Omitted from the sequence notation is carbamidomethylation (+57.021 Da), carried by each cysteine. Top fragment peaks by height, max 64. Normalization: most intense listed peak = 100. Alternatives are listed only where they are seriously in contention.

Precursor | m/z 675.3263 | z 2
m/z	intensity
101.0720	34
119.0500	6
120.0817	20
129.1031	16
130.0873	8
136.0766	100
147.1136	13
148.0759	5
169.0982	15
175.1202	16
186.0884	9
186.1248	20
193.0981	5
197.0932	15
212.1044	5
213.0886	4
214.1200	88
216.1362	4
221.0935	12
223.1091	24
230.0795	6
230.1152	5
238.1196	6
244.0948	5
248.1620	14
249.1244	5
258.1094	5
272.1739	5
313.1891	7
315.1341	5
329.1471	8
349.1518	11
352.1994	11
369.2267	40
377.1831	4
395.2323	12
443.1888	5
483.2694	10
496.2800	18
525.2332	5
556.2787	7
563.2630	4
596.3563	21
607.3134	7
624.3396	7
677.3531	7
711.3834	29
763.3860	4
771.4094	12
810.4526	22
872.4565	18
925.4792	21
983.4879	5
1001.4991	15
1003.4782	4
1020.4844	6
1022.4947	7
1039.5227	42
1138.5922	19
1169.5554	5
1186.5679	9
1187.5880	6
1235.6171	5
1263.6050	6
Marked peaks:
101.0720,immonium Q
120.0817,immonium F
129.1031,y1-18
130.0873,y1-17
136.0766,immonium Y
147.1136,y1
193.0981,a2
221.0935,b2
248.1620,y2
315.1341,int(GQE)
349.1518,b3
377.1831,int(TFQ)
395.2323,y3
496.2800,y4
556.2787,y9-18^2
607.3134,y5-17
624.3396,y5
771.4094,y6
872.4565,y7
983.4879,y8-18
1001.4991,y8
1169.5554,y10-17
Shortlist:
1. YGQETFQTFTK | 0.99
Calculated mass: 1348.6299 Da
Mass error: +6.0 ppm
Bonds covered: 9 of 10
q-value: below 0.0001
Neutral mass: 1348.638 Da
Stretches of unproven order: Y1-G2

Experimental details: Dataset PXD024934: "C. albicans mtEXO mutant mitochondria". The sample comes from Candida albicans. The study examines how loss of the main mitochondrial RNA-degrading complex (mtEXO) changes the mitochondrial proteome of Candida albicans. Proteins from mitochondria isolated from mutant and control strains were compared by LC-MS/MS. Sample conditions: material: isolated mitochondria; extract: FASP trypsin digest. Digestion enzyme: trypsin. Run on LTQ Orbitrap Elite, fragmented with HCD.